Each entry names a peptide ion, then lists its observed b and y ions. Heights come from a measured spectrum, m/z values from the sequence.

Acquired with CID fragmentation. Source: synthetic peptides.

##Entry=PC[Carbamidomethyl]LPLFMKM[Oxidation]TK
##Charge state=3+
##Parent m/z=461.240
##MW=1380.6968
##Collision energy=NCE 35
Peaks
> 147.113,2 y1
> 198.102,1 y3^2
> 248.160,2 y2
> 258.091,24 b2
> 262.149,2 y4^2
> 327.669,14 y5^2
> 371.175,24 b3
> 395.196,14 y3
> 401.204,33 y6^2
> 468.228,16 b4
> 494.261,1 b8^2
> 506.272,56 y8^2
> 523.291,33 y4
> 562.814,64 y9^2
> 567.779,2 b9^2
> 581.312,53 b5
> 618.303,5 b10^2
> 642.829,100 y10^2
> 654.331,40 y5
> 728.380,24 b6
> 801.400,18 y6
> 859.420,5 b7
> 914.484,2 y7
> 987.515,2 b8
> 1011.537,11 y8
> 1134.551,1 b9
//

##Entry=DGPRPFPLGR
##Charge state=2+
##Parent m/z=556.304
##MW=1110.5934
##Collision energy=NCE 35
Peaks
> 173.056,1 b2
> 175.119,1 y1
> 232.140,1 y2
> 262.135,1 b5^2
> 270.108,1 b3
> 295.176,1 y5^2
> 345.224,1 y3
> 384.195,1 b7^2
> 421.753,1 y7^2
> 426.210,1 b4
> 440.737,1 b8^2
> 442.277,1 y4
> 469.248,1 b9^2
> 470.280,1 y8^2
> 498.791,100 y9^2
> 523.262,1 b5
> 589.346,1 y5
> 670.331,1 b6
> 686.398,3 y6
> 767.383,1 b7
> 842.500,1 y7
> 880.468,1 b8
> 937.489,1 b9
> 939.552,1 y8
> 996.574,1 y9
//

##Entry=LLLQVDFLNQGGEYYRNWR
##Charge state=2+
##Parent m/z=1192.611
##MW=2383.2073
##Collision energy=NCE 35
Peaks
> 340.259,1 b3
> 361.198,1 y2
> 468.318,1 b4
> 475.241,2 y3
> 567.386,1 b5
> 600.781,1 y9^2
> 631.342,1 y4
> 664.810,1 y10^2
> 682.413,1 b6
> 721.832,1 y11^2
> 778.374,2 y12^2
> 794.406,1 y5
> 829.482,1 b7
> 851.908,100 y13^2
> 909.421,3 y14^2
> 942.566,1 b8
> 955.494,1 b16^2
> 957.469,6 y6
> 958.956,3 y15^2
> 1012.515,1 b17^2
> 1022.985,2 y16^2
> 1056.609,1 b9
> 1086.512,1 y7
> 1136.069,1 y18^2
> 1143.533,1 y8
> 1184.667,7 b10
> 1200.554,1 y9
> 1241.689,1 b11
> 1298.710,1 b12
> 1328.613,1 y10
> 1427.753,1 b13
> 1442.656,1 y11
> 1555.740,1 y12
> 1590.816,1 b14
> 1702.808,1 y13
> 1817.835,1 y14
> 1909.981,1 b16
> 1916.904,1 y15
//

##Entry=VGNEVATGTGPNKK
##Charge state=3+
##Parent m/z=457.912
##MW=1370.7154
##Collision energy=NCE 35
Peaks
> 138.108,1 y2^2
> 147.113,1 y1
> 157.097,10 b2
> 243.655,1 y4^2
> 271.140,4 b3
> 272.166,2 y5^2
> 275.208,1 y2
> 322.690,1 y6^2
> 351.201,3 y7^2
> 389.251,1 y3
> 401.725,5 y8^2
> 437.243,2 y9^2
> 486.777,36 y10^2
> 499.251,4 b5
> 543.325,6 y5
> 551.299,14 y11^2
> 570.288,2 b6
> 608.320,3 y12^2
> 613.312,1 b13^2
> 636.831,100 y13^2
> 644.373,2 y6
> 671.336,1 b7
> 701.394,4 y7
> 728.357,1 b8
> 802.442,3 y8
> 829.405,1 b9
> 873.479,3 y9
> 886.427,1 b10
> 972.547,1 y10
> 983.479,1 b11
> 1097.522,1 b12
> 1101.590,1 y11
//

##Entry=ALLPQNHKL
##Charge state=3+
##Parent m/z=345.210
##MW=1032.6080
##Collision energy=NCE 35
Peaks
> 132.102,1 y1
> 185.128,11 b2
> 199.132,1 y3^2
> 256.153,1 y4^2
> 260.197,1 y2
> 298.213,3 b3
> 320.182,1 y5^2
> 368.709,26 y6^2
> 395.265,1 b4
> 397.256,1 y3
> 425.251,100 y7^2
> 451.764,13 b8^2
> 481.793,6 y8^2
> 511.299,1 y4
> 523.324,1 b5
> 639.357,1 y5
> 736.410,1 y6
> 774.426,1 b7
//

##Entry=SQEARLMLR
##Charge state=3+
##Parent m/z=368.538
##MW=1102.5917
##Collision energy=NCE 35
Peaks
> 175.119,1 y1
> 210.125,1 y3^2
> 216.098,20 b2
> 266.667,1 y4^2
> 286.643,1 b5^2
> 288.203,3 y2
> 343.185,1 b6^2
> 344.718,2 y5^2
> 345.140,4 b3
> 380.237,14 y6^2
> 408.705,1 b7^2
> 416.178,1 b4
> 419.243,2 y3
> 444.758,100 y7^2
> 465.247,1 b8^2
> 508.787,5 y8^2
> 532.328,1 y4
> 572.279,1 b5
> 685.363,1 b6
> 688.429,1 y5
> 759.466,1 y6
//

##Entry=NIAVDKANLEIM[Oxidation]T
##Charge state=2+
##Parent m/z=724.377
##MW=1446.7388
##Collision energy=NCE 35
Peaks
> 228.134,10 b2
> 267.101,22 y2
> 299.171,15 b3
> 321.184,1 b6^2
> 380.185,30 y3
> 398.240,12 b4
> 468.247,1 y8^2
> 470.267,2 b9^2
> 509.228,25 y4
> 513.267,5 b5
> 525.760,1 y9^2
> 534.788,5 b10^2
> 575.295,1 y10^2
> 591.330,16 b11^2
> 610.813,5 y11^2
> 622.312,17 y5
> 641.362,9 b6
> 664.848,100 b12^2
> 667.355,1 y12^2
> 712.399,15 b7
> 736.355,7 y6
> 807.392,7 y7
> 826.442,26 b8
> 935.487,6 y8
> 939.526,96 b9
> 1050.514,26 y9
> 1068.568,76 b10
> 1149.582,16 y10
> 1181.652,90 b11
> 1220.619,32 y11
> 1328.688,1 b12
> 1333.703,1 y12
//